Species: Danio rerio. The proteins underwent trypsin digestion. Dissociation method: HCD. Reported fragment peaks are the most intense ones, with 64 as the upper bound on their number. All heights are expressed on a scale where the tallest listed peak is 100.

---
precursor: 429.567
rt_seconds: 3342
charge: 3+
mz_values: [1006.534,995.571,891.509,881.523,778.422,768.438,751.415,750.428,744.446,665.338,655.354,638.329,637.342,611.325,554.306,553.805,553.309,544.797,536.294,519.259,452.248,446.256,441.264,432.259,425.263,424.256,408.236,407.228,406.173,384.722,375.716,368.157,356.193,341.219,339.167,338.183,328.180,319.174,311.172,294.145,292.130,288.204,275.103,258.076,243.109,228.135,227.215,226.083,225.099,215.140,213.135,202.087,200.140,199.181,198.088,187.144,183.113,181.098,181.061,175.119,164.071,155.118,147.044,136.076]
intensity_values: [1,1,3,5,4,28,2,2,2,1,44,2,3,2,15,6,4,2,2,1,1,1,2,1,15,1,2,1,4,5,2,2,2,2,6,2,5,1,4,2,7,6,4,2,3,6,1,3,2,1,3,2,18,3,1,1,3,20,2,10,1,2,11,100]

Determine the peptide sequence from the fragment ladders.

The precursor is at m/z 429.567, its charge is 3+, and its neutral mass is 1285.679 Da.

y ions, from the C-terminus, starting at water plus a proton (19.018):
y1 175.119: +156.101 = R
y2 288.204: +113.085 = L/I
y3 425.263: +137.059 = H
y4 554.306: +129.043 = E
y5 655.354: +101.048 = T
y6 768.438: +113.084 = L/I
y7 881.523: +113.085 = L/I
y8 995.571: +114.048 = N
Remaining mass between the last y ion and MH+: 291.12 = a gap, perhaps Q + Y

Take a proton (1.007) as the start and read the b series from the N-terminus:
b2 292.130: +291.123 = a gap, perhaps Q + Y
b3 406.173: +114.043 = N
b4 519.259: +113.086 = L/I

Together the steps give [291.123 Da]NLLTEHLR, with each open stretch written as its mass. L = Leu or Ile.

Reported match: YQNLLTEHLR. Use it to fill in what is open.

291.123 Da is YQ, whose residues add up to 291.122.
The peptide's calculated mass is 1285.678 Da.

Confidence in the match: confident, 99%
Marked peaks: immonium Y at 136.076, y1 at 175.119, internal LT-CO at 187.144, internal NL-CO at 200.140, y3^2 at 213.135, internal LT at 215.140, internal NL at 228.135, internal QN at 243.109, b2-NH3 at 275.103, y2 at 288.204, b2 at 292.130, y5-H2O^2 at 319.174, y5^2 at 328.180, internal NLL at 341.219, internal QNL at 356.193, internal TEH at 368.157, y6-H2O^2 at 375.716, y6^2 at 384.722, b3 at 406.173, y3-NH3 at 408.236, y3 at 425.263, y7-H2O^2 at 432.259, y7^2 at 441.264, b4 at 519.259, y4-H2O at 536.294, y9-H2O^2 at 553.309, y9-NH3^2 at 553.805, y4 at 554.306, y5-H2O at 637.342, y5-NH3 at 638.329, y5 at 655.354, y6-H2O at 750.428, y6-NH3 at 751.415, y6 at 768.438, y7 at 881.523, y8 at 995.571